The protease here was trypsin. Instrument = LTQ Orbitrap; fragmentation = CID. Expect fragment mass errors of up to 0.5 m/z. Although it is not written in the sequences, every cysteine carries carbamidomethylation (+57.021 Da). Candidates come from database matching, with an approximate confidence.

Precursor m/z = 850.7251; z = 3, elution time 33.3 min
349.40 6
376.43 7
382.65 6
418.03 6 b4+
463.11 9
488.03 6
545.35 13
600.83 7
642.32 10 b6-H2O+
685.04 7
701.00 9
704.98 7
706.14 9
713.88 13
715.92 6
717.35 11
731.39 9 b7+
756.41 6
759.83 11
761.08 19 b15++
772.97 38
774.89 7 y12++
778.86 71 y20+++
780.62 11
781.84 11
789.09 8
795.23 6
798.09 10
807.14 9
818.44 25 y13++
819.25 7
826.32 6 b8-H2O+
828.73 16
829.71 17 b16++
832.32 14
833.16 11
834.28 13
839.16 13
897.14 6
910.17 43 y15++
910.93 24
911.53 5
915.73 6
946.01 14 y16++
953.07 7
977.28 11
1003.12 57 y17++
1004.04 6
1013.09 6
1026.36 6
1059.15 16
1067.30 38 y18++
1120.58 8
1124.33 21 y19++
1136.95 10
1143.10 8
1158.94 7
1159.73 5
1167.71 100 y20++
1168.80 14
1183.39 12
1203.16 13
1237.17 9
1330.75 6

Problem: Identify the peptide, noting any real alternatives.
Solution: SESNQNAIASFSLNGHQYEYYK (99%)

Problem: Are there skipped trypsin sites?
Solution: Zero.

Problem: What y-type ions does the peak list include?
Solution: y12, y13, y15, y16, y17, y18, y19 and y20.

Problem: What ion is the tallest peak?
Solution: m/z 1167.71 is identified as y20++, representing the last 20 residues (SNQNAIASFSLNGHQYEYYK), charge 2+.

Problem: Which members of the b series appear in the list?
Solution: b4, b7, b15 and b16.